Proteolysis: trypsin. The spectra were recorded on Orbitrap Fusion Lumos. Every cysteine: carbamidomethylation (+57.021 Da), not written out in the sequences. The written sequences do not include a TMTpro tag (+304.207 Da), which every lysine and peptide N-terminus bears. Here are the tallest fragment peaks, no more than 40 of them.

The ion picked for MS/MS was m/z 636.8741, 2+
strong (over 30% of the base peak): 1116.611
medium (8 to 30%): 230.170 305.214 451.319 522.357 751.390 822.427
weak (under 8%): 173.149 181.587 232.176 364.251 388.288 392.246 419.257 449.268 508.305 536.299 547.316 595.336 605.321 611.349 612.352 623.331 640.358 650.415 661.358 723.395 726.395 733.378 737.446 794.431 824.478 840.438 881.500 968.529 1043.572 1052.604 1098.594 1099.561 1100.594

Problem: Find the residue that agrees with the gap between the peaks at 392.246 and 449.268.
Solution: The residue mass of glycine (G) is 57.021, which matches the gap of 57.022.

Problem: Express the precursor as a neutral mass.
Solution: Result 1271.734 Da; calc: (m/z − 1.00728) × 2.

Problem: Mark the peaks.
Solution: 451.319 (y1 +K), 522.357 (y2 +A), 650.415 (y3 +Q), 737.446 (y4 +S), 824.478 (y5 +S), 881.500 (y6 +G), 392.246 (b1 +S), 449.268 (b2 +G), 536.299 (b3 +S), 623.331 (b4 +S), 751.390 (b5 +Q), 822.427 (b6 +A), 605.321 (b4-H2O), 733.378 (b5-H2O), 364.251 (a1), 508.305 (a3), 595.336 (a4), 723.395 (a5), 794.431 (a6), 305.214 (intact tag)

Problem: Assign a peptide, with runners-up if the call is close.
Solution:
- SGSSQAK (0.99)

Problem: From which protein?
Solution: Nuclear pore complex protein Nup214 (Nup214, Q80U93), residues 670 to 676 (other genes whose proteins hold it: 1).

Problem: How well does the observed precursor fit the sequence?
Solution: The m/z calculates to 636.8738, so the error is +0.5 ppm.

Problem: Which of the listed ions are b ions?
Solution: b1, b2, b3, b4, b5 and b6.

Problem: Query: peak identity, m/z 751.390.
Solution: m/z 751.390 corresponds to b5, i.e. the first 5 residues (SGSSQ), charge 1+.